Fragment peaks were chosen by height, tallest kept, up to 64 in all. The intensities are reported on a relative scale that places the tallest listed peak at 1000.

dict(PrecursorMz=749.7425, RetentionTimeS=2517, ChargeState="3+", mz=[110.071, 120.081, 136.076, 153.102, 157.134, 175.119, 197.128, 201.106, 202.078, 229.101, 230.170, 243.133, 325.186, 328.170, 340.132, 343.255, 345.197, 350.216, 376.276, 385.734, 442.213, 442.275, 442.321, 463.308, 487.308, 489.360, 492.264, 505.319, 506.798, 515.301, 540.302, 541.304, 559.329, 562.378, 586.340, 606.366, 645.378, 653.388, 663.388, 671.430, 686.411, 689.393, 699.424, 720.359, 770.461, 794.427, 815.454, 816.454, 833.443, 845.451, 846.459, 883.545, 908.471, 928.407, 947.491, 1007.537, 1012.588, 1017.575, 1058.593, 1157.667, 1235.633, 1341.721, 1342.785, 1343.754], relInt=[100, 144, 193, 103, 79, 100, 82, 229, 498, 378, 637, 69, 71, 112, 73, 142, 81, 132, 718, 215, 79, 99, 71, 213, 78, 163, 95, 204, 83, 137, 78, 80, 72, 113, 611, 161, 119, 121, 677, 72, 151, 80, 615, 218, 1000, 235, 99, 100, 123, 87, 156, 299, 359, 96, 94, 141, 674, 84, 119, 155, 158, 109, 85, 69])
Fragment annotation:
y1 +K[+229.1629]	376.276
y2 +E	505.319
y3 +T	606.366
y4 +G	663.388
y5 +M	794.427
y6 +N	908.471
y7 +V	1007.537
y9 +PM	1235.633
b1 +[+229.1629]-D	345.197
b3 +GL	515.301
b4 +A	586.340
b5 +I	699.424
b6 +A	770.461
b7 +I	883.545
b8 +E	1012.588
y4-H2O	645.378
a3	487.308
a5	671.430
internal-PM-CO	201.106
internal-PM	229.101
internal-IE	243.133
internal-PMV	328.170
internal-PMVN	442.213
intact tag	230.170
Possible sequences:
  [+229.1629]-DGLAIAIEPMVNMGTEK[+229.1629]	firm, 99%
Modified residues: a TMT 6/10/11-plex tag on the N-terminus and a TMT 6/10/11-plex tag on K17; Chemical formula: C92[13C]8H169N21[15N]2O30S2; Monoisotopic mass: 2246.2056 Da; Precursor error: +0.0 ppm; Bonds covered: 14 of 16; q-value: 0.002; Precursor neutral mass: 2246.206 Da

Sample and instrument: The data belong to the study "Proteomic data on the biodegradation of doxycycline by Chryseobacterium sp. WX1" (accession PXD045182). Species: Chryseobacterium sp. P567. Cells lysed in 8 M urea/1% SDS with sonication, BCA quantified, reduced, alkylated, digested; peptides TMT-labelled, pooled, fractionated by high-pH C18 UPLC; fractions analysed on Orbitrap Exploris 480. Recorded for this sample: strain: WX1; material: cells; time: 24 h; medium: doxycycline degradation medium. The peptides result from digestion with trypsin. Instrument used: Orbitrap Exploris 480. Fragmentation used: HCD.